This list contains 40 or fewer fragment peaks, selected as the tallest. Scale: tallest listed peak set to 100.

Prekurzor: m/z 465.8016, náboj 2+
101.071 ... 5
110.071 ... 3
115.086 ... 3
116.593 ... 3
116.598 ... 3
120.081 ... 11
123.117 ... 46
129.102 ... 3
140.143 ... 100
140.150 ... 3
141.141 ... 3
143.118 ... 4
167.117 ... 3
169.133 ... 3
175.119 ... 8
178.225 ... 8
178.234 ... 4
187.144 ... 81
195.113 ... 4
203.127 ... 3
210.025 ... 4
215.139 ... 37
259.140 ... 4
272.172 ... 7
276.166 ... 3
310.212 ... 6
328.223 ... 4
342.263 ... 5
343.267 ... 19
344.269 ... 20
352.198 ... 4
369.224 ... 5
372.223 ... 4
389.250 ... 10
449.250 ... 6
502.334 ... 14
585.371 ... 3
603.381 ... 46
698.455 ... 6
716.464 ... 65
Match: TLLTILTR
Assignment confidence: firm, 99%
Also possible: none
Modified residues: none
Elemental formula: C42H79N11O12
Error: -2.5 ppm
Bonds covered: 6 of 7
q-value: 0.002
Precursor neutral mass: 929.589 Da
Order not shown by the fragments: T1-L2
What each peak is:
187.144 → a_2
716.464 → y_6
603.381 → y_5
215.139 → b_2
502.334 → y_4
389.250 → y_3
175.119 → y_1
698.455 → y_6-H2O
310.212 → b_3-H2O
259.140 → y_2-NH3
372.223 → y_3-NH3
328.223 → b_3
276.166 → y_2
585.371 → y_5-H2O

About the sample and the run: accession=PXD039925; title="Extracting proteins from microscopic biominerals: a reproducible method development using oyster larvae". Derived from Magallana hongkongensis. Method development for extracting proteins from microscopic biominerals, using the larval shells of the Hong Kong oyster. Shell proteins were extracted and analysed by bottom-up proteomics to establish a reproducible workflow. The sample: material: larval shell; time: larva. Proteolysis was carried out with trypsin. The measurements used Orbitrap Fusion Lumos as the mass spectrometer and HCD for fragmentation.